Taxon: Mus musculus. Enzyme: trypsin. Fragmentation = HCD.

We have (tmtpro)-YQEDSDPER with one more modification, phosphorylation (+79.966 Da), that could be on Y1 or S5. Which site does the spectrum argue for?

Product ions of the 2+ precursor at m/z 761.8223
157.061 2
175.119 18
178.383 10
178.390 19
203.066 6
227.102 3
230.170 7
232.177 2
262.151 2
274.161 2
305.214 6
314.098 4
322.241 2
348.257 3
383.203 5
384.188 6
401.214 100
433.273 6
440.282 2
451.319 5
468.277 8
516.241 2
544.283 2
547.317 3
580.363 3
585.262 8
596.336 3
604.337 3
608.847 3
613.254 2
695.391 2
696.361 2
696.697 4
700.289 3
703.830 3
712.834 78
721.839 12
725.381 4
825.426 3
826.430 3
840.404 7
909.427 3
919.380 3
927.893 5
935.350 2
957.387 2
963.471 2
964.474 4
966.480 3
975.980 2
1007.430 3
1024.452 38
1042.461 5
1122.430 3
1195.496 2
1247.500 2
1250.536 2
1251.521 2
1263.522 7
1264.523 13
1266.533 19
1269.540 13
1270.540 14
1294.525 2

Checked against b(1) at 468.277, b(3) at 725.381 and b(4) at 840.404: S5 fits, no fit for Y1. The answer is S5, corresponding to (tmtpro)-YQEDS(ph)DPER.

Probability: 0.99
Peak assignments:
ion	m/z
y(1)	175.12
internal-PE	227.10
tag ion	305.21
y(3)-H2O	383.20
y(3)-NH3	384.19
y(3)	401.21
a(1)	440.28
b(1)	468.28
y(4)	516.24
y(5)-H3PO4	585.26
b(2)	596.34
y(6)-H3PO4	700.29
prec-H3PO4^2	712.83
b(3)	725.38
b(4)	840.40
b(5)-H3PO4	909.43
y(8)-H3PO4	957.39
b(6)-H3PO4	1024.45
b(6)	1122.43